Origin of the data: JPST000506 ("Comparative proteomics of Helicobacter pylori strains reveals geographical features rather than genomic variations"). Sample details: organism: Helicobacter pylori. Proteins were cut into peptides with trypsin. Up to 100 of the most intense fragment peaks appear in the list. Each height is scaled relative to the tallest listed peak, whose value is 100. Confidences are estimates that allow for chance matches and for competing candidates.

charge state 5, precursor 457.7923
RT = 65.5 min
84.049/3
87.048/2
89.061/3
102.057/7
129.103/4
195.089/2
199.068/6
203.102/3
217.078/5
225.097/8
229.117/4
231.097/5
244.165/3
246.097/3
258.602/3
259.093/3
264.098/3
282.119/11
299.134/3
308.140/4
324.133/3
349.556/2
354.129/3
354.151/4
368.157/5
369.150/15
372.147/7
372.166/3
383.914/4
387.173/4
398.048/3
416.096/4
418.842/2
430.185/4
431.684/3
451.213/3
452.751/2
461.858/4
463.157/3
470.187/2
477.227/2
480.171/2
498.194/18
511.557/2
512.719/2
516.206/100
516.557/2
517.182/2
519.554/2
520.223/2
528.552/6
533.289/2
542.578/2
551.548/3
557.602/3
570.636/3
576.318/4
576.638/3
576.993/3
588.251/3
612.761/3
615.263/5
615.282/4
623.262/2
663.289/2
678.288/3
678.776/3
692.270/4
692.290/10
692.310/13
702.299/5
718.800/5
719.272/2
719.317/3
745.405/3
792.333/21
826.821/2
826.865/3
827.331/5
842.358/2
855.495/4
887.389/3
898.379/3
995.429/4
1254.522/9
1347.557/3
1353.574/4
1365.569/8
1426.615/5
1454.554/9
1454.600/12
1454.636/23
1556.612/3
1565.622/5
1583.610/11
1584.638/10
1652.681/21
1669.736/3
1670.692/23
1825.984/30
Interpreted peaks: [(372.147, "y3"), (516.206, "y5"), (258.602, "y5++"), (615.282, "y6"), (308.140, "y6++"), (702.299, "y7"), (231.097, "b2"), (368.157, "b3"), (887.389, "b7"), (512.719, "b8++"), (1254.522, "b10"), (418.842, "b10+++"), (692.290, "b11++"), (461.858, "b11+++"), (1454.600, "b12"), (792.333, "b13++"), (528.552, "b13+++"), (1670.692, "b14"), (217.078, "y2-H2O"), (498.194, "y5-H2O"), (299.134, "y6-H2O++"), (588.251, "b5-H2O"), (1365.569, "b11-H2O"), (718.800, "b12-H2O++"), (1565.622, "b13-H2O"), (1652.681, "b14-H2O"), (203.102, "a2"), (1426.615, "a12"), (225.097, "int. HS"), (259.093, "int. EE"), (282.119, "int. SH(+57.02)"), (369.150, "int. GSHS"), (520.223, "int. THSH(+57.02)")]
Peptide call: TEHTHSH(+57.02)HTEEAESVGSHSE, probability 0.30 or TEHTH(+57.02)SHHTEEAESVGSHSE, probability 0.20 or TEHTHSHH(+57.02)TEEAESVGSHSE, probability 0.15
Observed mass: 2283.925 Da